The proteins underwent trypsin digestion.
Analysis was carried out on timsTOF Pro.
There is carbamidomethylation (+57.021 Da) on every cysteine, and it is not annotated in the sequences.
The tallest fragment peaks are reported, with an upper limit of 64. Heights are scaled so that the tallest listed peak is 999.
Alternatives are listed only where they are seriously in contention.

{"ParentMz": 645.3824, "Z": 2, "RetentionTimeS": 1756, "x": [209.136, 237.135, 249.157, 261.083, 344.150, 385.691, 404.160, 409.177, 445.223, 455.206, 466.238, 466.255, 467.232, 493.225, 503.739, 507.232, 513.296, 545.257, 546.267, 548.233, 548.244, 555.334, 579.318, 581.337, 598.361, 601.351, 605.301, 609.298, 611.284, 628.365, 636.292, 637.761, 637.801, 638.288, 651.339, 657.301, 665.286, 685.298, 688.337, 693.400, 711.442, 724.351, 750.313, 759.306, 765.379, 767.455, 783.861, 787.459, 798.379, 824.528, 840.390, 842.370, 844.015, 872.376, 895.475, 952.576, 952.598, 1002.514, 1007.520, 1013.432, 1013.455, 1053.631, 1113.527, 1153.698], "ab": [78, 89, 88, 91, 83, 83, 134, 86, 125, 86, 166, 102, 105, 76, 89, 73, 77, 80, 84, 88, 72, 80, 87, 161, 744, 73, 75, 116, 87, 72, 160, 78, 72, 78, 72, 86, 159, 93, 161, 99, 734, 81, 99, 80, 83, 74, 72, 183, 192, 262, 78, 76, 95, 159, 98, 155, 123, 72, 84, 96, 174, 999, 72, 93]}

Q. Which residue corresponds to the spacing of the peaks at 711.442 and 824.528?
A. The match is leucine or isoleucine (L/I): gap 113.086, residue mass 113.084.

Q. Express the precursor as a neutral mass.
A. Applying (m/z − 1.00728) × 2 yields 1288.750 Da.

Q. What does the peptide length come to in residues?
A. It has 11 residues.

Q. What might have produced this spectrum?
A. HVTQIIPLVNR
Confidence: secure

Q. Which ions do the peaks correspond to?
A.
209.136	a2
237.135	b2
466.238	b4
579.318	b5
581.337	y5-NH3
598.361	y5
711.442	y6
824.528	y7
952.598	y8
1053.631	y9